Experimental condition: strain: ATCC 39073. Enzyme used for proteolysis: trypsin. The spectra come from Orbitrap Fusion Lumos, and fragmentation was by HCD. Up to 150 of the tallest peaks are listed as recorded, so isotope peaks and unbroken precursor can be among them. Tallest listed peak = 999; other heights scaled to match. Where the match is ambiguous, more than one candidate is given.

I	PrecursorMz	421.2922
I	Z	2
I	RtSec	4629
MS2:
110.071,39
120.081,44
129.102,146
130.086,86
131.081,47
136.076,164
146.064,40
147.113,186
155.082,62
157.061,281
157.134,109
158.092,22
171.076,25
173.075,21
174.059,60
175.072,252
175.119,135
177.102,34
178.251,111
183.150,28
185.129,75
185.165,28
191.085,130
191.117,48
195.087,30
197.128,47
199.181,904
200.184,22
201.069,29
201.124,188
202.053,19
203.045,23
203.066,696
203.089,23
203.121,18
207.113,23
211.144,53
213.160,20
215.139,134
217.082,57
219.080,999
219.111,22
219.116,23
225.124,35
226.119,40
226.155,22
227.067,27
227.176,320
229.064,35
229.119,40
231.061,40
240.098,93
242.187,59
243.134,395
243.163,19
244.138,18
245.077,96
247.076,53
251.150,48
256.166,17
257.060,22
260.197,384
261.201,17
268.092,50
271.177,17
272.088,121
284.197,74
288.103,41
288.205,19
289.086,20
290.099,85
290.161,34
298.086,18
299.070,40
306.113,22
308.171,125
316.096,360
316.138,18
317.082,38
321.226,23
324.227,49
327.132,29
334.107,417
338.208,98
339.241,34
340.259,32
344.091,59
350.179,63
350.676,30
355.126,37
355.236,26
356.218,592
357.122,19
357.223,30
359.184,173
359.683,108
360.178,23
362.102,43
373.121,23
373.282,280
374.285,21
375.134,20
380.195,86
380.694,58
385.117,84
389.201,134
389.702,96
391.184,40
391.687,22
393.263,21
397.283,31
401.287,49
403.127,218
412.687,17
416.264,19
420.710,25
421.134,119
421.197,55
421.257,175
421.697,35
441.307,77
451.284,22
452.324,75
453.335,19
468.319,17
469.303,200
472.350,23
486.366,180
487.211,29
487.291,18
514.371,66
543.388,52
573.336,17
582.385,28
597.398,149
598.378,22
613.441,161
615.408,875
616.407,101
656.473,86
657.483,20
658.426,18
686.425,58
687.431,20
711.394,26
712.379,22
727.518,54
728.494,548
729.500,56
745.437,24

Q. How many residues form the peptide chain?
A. The peptide has 7 residues.

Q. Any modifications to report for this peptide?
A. The answer is no.

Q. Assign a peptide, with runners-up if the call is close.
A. LLEILLK
Chance of being right: 95%

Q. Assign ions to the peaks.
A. 199.18 [a2]; 615.41 [y5]; 356.22 [b3]; 728.49 [y6]; 260.20 [y2]; 227.18 [b2]; 373.28 [y3]; 469.30 [b4]; 147.11 [y1]; 486.37 [y4]; 597.40 [y5-H2O]; 129.10 [y1-H2O]; 616.41 [y5 13C]; 338.21 [b3-H2O]; 130.09 [y1-NH3]; 441.31 [a4]; 242.19 [y2-H2O]; 729.50 [y6 13C]; 340.26 [internal-ILL]; 357.22 [b3 13C]; 582.39 [b5]; 598.38 [y5-NH3]; 200.18 [a2 13C]; 374.29 [y3 13C]; 261.20 [y2 13C]